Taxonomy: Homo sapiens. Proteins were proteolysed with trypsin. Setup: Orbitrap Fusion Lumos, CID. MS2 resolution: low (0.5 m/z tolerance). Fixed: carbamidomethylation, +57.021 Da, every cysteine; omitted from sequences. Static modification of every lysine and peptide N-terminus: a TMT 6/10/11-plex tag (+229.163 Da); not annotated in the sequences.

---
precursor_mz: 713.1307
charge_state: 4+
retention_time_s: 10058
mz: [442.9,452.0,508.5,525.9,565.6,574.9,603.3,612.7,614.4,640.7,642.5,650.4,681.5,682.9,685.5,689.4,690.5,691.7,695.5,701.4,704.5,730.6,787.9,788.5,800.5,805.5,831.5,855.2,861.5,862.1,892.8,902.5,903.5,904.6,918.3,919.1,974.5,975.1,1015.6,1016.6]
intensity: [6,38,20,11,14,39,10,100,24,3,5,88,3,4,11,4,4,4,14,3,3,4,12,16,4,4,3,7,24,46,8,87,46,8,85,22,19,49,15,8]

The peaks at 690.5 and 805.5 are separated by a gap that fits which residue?
Gap 115.0: aspartate (D), residue mass 115.0.

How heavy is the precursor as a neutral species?
2848.494 Da, which is the difference m/z − 1.00728 multiplied by 4.

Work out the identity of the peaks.
y6 (690.5); y7 +D (805.5); y8 +P (902.5); y8++ (452.0); y9 +L (1015.6); y9++ (508.5); b4 (704.5); b11++ (730.6); b12++ +D (787.9); b12+++ (525.9); b13++ +F (861.5); b13+++ (574.9); b14++ +I (918.3); b14+++ (612.7); b15++ +L (974.5); b15+++ (650.4); b22+++ (892.8); y8 13C (903.5); y9 13C (1016.6)

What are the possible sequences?
HSLHVSLQQAEDFILPDTTEALR
ID confidence: firm

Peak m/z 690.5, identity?
m/z 690.5: y6, the last 6 residues (TTEALR), charge 1+.

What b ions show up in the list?
b4, b11, b12, b13, b14, b15 and b22.

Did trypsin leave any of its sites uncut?
Zero missed sites.